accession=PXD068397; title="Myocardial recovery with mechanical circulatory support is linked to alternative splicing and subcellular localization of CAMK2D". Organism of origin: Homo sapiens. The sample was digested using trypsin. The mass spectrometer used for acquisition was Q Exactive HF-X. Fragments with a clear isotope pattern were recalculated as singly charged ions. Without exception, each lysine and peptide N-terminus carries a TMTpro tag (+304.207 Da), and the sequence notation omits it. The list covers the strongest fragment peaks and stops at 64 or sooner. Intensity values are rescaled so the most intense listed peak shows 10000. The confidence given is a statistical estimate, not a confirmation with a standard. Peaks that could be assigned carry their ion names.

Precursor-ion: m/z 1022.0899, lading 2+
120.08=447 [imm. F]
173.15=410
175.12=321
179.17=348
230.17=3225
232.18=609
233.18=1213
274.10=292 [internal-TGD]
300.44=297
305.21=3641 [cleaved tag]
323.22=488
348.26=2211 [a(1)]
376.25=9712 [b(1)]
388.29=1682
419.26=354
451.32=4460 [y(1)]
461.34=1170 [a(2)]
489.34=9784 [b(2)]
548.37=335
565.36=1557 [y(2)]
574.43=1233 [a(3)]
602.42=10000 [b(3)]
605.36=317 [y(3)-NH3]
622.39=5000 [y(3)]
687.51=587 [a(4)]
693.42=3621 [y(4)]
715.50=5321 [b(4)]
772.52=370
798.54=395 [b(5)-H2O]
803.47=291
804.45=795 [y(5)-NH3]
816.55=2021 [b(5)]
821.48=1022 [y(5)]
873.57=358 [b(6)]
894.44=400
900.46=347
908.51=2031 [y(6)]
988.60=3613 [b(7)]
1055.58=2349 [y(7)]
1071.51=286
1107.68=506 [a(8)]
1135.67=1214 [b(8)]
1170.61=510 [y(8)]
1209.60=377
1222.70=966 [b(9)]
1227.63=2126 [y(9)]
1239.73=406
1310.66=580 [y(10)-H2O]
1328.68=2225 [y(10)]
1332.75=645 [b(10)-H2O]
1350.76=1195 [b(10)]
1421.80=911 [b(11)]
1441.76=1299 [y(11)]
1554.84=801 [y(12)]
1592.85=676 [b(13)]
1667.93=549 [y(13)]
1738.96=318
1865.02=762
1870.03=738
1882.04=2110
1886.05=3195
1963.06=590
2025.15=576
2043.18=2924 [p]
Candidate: ALLLTGDFSQAGNK 99%
Formula: C79[13C]14H153N19[15N]4O27 | Theoretical neutral mass: 2042.1657 Da | Precursor error: -0.2 ppm | Bonds covered: 13 of 13 | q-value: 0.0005 | From protein: Large ribosomal subunit protein mL46 (MRPL46, Q9H2W6) | Residues: 236-249 | Taxon: Homo sapiens | Neutral mass: 2042.165 Da